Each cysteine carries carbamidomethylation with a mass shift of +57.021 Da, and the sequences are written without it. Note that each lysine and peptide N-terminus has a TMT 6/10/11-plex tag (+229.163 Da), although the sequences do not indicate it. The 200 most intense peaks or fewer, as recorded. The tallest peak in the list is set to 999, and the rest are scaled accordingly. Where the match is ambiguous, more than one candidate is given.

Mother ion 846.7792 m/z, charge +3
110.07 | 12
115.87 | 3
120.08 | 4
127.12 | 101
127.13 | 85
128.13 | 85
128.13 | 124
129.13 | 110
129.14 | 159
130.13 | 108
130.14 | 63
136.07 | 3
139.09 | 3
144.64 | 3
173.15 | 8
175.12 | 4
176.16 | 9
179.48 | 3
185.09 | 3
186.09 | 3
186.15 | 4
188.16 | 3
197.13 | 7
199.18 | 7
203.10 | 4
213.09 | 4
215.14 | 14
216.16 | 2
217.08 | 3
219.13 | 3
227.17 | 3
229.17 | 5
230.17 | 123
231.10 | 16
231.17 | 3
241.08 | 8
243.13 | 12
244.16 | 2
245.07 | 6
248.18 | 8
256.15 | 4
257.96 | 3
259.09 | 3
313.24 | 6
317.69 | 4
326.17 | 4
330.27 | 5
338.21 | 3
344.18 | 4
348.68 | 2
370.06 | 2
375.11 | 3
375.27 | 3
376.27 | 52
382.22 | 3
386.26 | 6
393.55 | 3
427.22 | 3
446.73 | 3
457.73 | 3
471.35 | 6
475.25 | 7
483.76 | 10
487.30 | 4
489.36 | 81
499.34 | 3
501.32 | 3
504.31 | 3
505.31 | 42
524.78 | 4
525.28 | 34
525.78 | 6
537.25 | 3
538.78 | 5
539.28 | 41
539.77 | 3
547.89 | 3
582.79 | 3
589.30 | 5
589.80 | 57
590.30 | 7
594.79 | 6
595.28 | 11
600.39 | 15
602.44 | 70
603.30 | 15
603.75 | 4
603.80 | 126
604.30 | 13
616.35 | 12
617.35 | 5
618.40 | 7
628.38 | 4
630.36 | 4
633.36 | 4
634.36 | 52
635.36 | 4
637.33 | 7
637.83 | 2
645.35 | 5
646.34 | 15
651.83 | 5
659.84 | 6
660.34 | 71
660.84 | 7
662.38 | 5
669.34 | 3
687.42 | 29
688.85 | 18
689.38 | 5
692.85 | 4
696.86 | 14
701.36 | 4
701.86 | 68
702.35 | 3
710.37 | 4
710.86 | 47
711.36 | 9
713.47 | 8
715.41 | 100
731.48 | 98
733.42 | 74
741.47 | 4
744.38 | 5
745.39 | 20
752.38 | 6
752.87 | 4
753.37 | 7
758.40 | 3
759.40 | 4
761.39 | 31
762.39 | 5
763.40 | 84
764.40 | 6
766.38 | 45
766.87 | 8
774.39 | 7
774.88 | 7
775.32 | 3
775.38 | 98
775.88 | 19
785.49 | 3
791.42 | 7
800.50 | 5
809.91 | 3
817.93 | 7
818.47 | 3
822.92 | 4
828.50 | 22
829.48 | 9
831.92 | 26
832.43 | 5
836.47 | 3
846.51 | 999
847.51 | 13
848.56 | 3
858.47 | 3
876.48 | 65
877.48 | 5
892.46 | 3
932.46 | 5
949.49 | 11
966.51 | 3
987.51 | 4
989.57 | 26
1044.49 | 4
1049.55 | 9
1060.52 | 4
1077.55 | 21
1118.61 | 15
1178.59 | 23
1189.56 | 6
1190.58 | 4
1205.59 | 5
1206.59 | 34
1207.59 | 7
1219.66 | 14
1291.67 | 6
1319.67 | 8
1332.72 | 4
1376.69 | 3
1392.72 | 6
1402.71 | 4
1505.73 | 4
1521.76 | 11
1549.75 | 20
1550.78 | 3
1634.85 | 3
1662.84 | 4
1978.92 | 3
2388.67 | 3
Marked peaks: 376.27 (y1), 505.31 (y2), 634.36 (y3), 763.40 (y4), 876.48 (y5), 989.57 (y6), 1118.61 (y7), 1219.66 (y8), 662.38 (b3), 791.42 (b4), 892.46 (b5), 446.73 (b5²⁺), 949.49 (b6), 475.25 (b6²⁺), 1077.55 (b7), 539.28 (b7²⁺), 1206.59 (b8), 603.80 (b8²⁺), 1319.67 (b9), 660.34 (b9²⁺), 710.86 (b10²⁺), 1549.75 (b11), 775.38 (b11²⁺), 1662.84 (b12), 831.92 (b12²⁺), 487.30 (y2-H2O), 244.16 (y2-H2O²⁺), 616.35 (y3-H2O), 745.39 (y4-H2O), 858.47 (y5-H2O), 645.35 (b3-NH3), 774.39 (b4-NH3), 932.46 (b6-NH3), 1060.52 (b7-NH3), 1189.56 (b8-NH3), 594.79 (b8-H2O²⁺), 595.28 (b8-NH3²⁺), 651.83 (b9-NH3²⁺), 1402.71 (b10-H2O), 701.86 (b10-H2O²⁺), 766.38 (b11-H2O²⁺), 822.92 (b12-H2O²⁺), 1049.55 (a7), 1178.59 (a8), 1291.67 (a9), 1521.76 (a11), 1634.85 (a12), 186.09 (GQ internal), 197.13 (LT-H2O internal), 199.18 (LL-CO internal), 203.10 (ET-CO internal), 213.09 (ET-H2O internal), 215.14 (LT internal), 227.17 (LL internal), 231.10 (ET internal), 241.08 (EE-H2O internal), 243.13 (EL internal), 259.09 (EE internal), 326.17 (ELT-H2O internal), 344.18 (ELT internal), 120.08 (immonium F), 230.17 (whole tag), 127.12 (reporter), 127.13 (reporter), 128.13 (reporter), 128.13 (reporter), 129.13 (reporter), 129.14 (reporter), 130.13 (reporter), 130.14 (reporter), 231.17 (whole tag 13C), 539.77 (b7²⁺ 13C), 604.30 (b8²⁺ 13C), 617.35 (y3-H2O 13C), 635.36 (y3 13C), 660.84 (b9²⁺ 13C), 702.35 (b10-H2O²⁺ 13C), 711.36 (b10²⁺ 13C), 764.40 (y4 13C), 766.87 (b11-H2O²⁺ 13C), 775.88 (b11²⁺ 13C), 832.43 (b12²⁺ 13C), 877.48 (y5 13C), 1207.59 (b8 13C)
Proposed peptide: RFEETGQELTELLEEEK - 99%
Modifications: only the fixed ones; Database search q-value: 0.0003; Precursor neutral mass: 2537.316 Da; Order not shown by the fragments: R1-E3

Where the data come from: The proteins were cleaved with trypsin. Fragmented by HCD.